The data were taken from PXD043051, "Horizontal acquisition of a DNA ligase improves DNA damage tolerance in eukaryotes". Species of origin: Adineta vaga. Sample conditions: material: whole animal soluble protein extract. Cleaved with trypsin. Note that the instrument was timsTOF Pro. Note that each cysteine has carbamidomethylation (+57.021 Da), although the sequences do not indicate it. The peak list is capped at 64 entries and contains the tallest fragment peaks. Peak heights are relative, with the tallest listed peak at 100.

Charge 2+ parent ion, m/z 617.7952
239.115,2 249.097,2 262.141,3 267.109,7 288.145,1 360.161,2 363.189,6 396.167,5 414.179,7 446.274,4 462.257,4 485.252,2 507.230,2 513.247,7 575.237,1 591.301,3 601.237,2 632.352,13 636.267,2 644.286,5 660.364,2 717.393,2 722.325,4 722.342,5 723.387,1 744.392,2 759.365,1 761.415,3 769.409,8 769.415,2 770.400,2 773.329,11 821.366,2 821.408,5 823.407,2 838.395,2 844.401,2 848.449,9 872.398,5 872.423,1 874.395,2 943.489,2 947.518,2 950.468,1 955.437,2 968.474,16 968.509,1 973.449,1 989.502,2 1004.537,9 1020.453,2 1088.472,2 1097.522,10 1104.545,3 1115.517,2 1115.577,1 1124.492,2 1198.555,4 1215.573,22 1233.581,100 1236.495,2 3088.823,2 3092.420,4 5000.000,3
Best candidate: HEFVMEVTDK
Certainty: almost certain, 99%
PTMs: none
Formula: C54H83N13O18S
Calculated monoisotopic mass: 1233.5700 Da
Mass error: +4.8 ppm
Share of listed intensity explained: 34%
Residues whose order the peaks leave open: none
Explained peaks: 239.12 a2; 249.10 b2-H2O; 262.14 y2; 267.11 b2; 360.16 int(VME); 363.19 y3; 396.17 b3-H2O; 414.18 b3; 462.26 y4; 485.25 a4; 507.23 int(EFVM); 513.25 b4; 591.30 y5; 644.29 b5; 722.34 y6; 773.33 b6; 821.41 y7; 844.40 a7; 872.40 b7; 950.47 y8-H2O; 955.44 b8-H2O; 968.47 y8; 973.45 b8; 1088.47 b9; 1097.52 y9
Likely co-fragmented peptide: ENGYHWITGR (2+, m/z 616.80): 446.27 y4; 601.24 b5; 632.35 y5; 769.41 y6; 989.50 y8